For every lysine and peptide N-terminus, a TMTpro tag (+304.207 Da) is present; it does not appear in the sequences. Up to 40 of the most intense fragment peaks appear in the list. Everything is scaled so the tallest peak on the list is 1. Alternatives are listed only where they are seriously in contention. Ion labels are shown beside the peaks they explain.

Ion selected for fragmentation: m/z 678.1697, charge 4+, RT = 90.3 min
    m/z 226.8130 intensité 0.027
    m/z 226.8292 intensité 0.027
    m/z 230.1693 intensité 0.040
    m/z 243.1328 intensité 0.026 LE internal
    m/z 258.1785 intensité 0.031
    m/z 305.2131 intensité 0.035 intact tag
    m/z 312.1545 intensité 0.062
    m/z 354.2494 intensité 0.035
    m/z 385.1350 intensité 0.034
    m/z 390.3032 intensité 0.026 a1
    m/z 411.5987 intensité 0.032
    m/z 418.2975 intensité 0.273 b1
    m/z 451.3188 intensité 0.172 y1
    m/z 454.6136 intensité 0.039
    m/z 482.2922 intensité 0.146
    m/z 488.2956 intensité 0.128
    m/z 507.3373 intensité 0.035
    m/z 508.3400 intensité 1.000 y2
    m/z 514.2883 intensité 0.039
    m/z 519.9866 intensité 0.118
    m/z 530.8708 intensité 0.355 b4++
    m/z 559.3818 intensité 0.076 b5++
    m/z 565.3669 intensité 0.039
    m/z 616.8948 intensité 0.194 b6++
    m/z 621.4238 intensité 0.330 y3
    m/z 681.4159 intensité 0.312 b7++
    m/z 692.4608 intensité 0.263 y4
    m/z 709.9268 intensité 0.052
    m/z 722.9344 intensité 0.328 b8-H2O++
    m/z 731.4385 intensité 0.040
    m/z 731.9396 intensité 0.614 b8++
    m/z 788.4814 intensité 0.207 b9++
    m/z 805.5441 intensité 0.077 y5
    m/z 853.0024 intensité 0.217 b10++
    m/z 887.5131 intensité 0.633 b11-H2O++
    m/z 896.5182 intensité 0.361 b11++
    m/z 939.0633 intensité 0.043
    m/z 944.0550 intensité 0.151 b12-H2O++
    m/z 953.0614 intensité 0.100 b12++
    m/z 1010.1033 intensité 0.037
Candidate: LPLKGDETLESLLALGK
Reliability: near certain
PTMs: only the fixed ones | Elemental formula: C105[13C]21H216N22[15N]6O35 | Monoisotopic mass: 2708.6510 Da | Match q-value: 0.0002 | From protein: Uncharacterized protein (Bd2746, Q6MJM7) | Location: 166-182 | Taxon: Bdellovibrio bacteriovorus

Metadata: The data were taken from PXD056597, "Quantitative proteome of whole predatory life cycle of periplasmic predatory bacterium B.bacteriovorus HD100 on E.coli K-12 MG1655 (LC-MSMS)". The sample under study is from Bdellovibrio bacteriovorus HD100. Sample conditions: strain: HD100 and K-12 MG1655; material: cell pellet; genotype: wild type; medium: Ca/HEPES buffer. Digestion protease: trypsin. Acquisition was done on Orbitrap Fusion Lumos.